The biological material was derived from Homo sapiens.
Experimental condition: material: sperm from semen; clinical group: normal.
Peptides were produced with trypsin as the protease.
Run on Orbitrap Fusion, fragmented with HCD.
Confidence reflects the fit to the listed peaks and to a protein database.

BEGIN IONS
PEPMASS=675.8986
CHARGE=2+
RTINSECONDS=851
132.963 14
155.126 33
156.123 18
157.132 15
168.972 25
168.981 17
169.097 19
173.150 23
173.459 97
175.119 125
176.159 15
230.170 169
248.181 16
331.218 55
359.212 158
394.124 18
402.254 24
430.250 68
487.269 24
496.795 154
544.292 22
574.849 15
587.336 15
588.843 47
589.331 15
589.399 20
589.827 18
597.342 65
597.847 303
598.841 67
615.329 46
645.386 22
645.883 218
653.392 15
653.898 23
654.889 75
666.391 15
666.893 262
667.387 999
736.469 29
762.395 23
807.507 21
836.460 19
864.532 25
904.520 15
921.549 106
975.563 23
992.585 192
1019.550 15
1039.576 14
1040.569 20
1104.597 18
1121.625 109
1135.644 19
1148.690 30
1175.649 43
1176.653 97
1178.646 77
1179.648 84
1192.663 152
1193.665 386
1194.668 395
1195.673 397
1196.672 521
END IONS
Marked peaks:
175.119  y1
230.170  tag ion
331.218  a1
359.212  b1
402.254  a2
430.250  b2
487.269  b3
496.795  y8(2+)
544.292  b4
587.336  a5
588.843  b8(2+)
589.399  y3
615.329  b5
666.893  precursor-18(2+)
667.387  precursor-17(2+)
736.469  y4
762.395  b6
807.507  y5
864.532  y6
904.520  y7-17
921.549  y7
975.563  y8-17
992.585  y8
What it could be:
1. (tmt)-EAGGAFGK(tmt)R 99%
Theoretical neutral mass: 1349.7821 Da | Error: +0.4 ppm | Bond coverage: 7 of 8 | Source protein: ATPase inhibitor, mitochondrial (ATP5IF1, Q9UII2) | Protein positions: 42-50 | Taxon: Homo sapiens | Neutral mass: 1349.783 Da | Stretches of unproven order: G7-K8